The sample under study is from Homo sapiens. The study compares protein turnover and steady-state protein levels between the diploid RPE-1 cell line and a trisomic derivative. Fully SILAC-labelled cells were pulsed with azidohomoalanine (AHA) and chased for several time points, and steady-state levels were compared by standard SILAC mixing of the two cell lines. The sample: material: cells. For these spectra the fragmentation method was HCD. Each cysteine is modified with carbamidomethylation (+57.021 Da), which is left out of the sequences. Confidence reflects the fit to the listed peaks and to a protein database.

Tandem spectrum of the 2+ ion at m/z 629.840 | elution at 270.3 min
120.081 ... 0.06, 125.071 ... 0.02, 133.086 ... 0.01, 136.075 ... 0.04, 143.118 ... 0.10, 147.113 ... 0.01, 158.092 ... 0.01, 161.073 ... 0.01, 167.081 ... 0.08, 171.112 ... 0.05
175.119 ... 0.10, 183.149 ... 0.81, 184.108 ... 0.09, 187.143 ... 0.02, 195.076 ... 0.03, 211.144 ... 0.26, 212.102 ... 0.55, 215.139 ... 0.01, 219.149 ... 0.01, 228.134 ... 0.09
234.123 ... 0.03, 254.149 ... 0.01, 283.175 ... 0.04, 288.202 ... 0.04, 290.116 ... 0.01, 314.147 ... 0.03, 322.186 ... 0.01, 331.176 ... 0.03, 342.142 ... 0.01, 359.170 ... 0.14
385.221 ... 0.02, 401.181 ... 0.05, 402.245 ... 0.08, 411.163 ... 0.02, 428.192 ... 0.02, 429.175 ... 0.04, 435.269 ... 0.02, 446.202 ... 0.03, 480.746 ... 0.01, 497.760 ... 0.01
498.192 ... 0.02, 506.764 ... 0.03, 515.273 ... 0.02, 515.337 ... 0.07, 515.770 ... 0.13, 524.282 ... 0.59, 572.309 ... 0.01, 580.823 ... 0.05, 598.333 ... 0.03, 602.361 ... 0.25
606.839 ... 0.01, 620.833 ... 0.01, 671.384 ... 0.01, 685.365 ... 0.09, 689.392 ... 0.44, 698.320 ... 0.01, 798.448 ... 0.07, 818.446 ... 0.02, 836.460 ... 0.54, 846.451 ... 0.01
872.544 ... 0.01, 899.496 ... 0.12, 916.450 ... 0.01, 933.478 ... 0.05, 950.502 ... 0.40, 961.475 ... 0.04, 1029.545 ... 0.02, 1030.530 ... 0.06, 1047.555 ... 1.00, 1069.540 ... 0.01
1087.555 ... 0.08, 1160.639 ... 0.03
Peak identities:
mz,ion
175.119,y1
288.202,y2
402.245,y3
602.361,y5
689.392,y6
836.460,y7
950.502,y8
1047.555,y9
524.282,y9²⁺
1160.639,y10
580.823,y10²⁺
211.144,b2
158.092,y1-NH3
385.221,y3-NH3
671.384,y6-H2O
818.446,y7-H2O
933.478,y8-NH3
1029.545,y9-H2O
1030.530,y9-NH3
515.273,y9-H2O²⁺
515.770,y9-NH3²⁺
572.309,y10-NH3²⁺
183.149,a2
620.833,prec-NH3²⁺
184.108,PN-CO internal
212.102,PN internal
228.134,LN internal
359.170,PNF internal
446.202,PNFS internal
120.081,immonium F
ID: PLPNFSSLNLR at M+1 (0.90)
Theoretical neutral mass: 1256.6877 Da | Share of listed intensity explained: 82% | Protein: Vimentin (VIM, P08670) | Residues: 414-424 | Protein's organism: Homo sapiens | Observed mass: 1257.665 Da (M+1 peak) | Order not shown by the fragments: S7-L8